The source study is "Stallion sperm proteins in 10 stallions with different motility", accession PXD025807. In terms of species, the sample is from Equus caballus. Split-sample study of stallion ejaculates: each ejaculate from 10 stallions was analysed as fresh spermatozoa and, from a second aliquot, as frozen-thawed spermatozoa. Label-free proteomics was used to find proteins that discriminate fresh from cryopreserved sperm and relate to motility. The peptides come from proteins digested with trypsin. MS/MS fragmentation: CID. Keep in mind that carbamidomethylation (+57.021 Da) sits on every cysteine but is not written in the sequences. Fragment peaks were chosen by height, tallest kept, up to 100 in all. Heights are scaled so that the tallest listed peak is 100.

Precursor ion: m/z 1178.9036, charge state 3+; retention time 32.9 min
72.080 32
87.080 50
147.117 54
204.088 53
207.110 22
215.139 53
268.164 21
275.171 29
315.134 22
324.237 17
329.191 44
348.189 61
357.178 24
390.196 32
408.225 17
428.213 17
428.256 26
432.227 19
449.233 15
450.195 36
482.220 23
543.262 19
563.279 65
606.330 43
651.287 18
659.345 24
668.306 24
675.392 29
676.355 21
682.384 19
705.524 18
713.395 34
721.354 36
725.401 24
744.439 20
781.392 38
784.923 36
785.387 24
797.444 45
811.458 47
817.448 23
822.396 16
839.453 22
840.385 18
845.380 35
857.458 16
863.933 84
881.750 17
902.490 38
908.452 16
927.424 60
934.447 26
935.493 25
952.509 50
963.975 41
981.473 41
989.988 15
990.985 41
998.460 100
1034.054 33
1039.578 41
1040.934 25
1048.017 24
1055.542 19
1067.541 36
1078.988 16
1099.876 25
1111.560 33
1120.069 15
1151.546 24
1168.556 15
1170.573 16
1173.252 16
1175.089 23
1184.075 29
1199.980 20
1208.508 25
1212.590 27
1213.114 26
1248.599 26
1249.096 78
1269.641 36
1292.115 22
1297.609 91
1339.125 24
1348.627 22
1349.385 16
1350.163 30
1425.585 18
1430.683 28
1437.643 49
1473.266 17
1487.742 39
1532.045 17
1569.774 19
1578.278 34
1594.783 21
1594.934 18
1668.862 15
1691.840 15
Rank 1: AYLTNLYLSADSEKVQEAIQEGIASATMFDGAK - firm, 99%
Modified residues: none
Elemental formula: C155H244N38O54S
Monoisotopic mass: 3533.7236 Da
Error: -9.8 ppm
Cleavages seen: 18 of 32
Source protein: 5'-nucleotidase, cytosolic IB (NT5C1B, F7AJ59)
Residues: 416-448
Species: Equus caballus
Measured neutral mass: 3533.689 Da
Residues whose order the peaks leave open: A1-L3, Y7-L8, A10-K14, Q16-I19, A26-T27, M28-F29, G31-K33
Marked peaks: 72.080 immonium V, 207.110 a2, 275.171 y3, 348.189 b3, 357.178 VQE internal, 390.196 y4, 428.213 VQEA internal, 449.233 b4, 563.279 b5, 651.287 y6-NH3, 659.345 b6-NH3, 668.306 y6, 676.355 b6, 785.387 b14^2, 822.396 b7-NH3, 840.385 y8, 927.424 y9, 935.493 b8-NH3, 952.509 b8, 989.988 b18-H2O^2, 998.460 y10, 1055.542 b19^2, 1111.560 y11, 1151.546 y12-NH3, 1168.556 y12, 1173.252 precursor-NH3^3, 1175.089 b21-H2O^2, 1184.075 b21^2, 1212.590 b22^2, 1248.599 y24^2, 1292.115 y25^2, 1297.609 y13, 1569.774 b14, 1668.862 b15